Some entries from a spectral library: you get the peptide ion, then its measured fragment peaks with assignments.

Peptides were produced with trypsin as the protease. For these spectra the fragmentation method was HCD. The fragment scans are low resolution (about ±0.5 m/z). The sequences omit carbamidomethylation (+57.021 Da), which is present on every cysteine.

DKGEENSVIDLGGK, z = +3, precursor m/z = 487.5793
129.11 : 55 "y1-H2O"; 130.08 : 28; 136.06 : 12; 141.06 : 8; 144.11 : 7;
147.06 : 24 "y1"; 159.13 : 29; 160.03 : 14; 167.06 : 12; 171.14 : 9;
176.08 : 12; 178.04 : 34; 184.11 : 8; 186.07 : 11 "y2-H2O"; 187.07 : 18 "y2-NH3";
197.11 : 8; 198.17 : 8; 198.97 : 7; 201.04 : 17; 204.17 : 28 "y2";
209.11 : 15; 210.05 : 17; 226.05 : 25 "b2-H2O"; 227.02 : 9; 228.13 : 7;
229.13 : 23; 240.10 : 9; 241.06 : 7; 244.09 : 15 "b2"; 245.08 : 8;
261.14 : 80 "y3"; 262.10 : 11; 268.10 : 7; 270.08 : 7; 283.06 : 10;
285.05 : 10; 286.16 : 9; 296.15 : 8; 301.11 : 9 "b3"; 328.10 : 9;
343.18 : 9; 371.66 : 8 "b7-H2O^2+"; 374.20 : 78 "y4"; 375.13 : 18 "y4 M+1"; 412.16 : 9 "b4-H2O";
413.22 : 8; 430.15 : 18 "b4 or b8^2+"; 490.20 : 15; 499.18 : 10; 531.26 : 8 "a5";
541.11 : 10; 559.24 : 16 "b5"; 560.21 : 11; 561.29 : 7; 602.41 : 100 "y6";
603.32 : 23 "y6 M+1"; 656.30 : 9; 673.21 : 10 "b6"; 701.43 : 13 "y7"; 725.16 : 8;
742.29 : 20 "b7-H2O"; 743.22 : 16; 760.28 : 20 "b7"; 842.31 : 8 "b8-NH3"
Assignment confidence: 0.99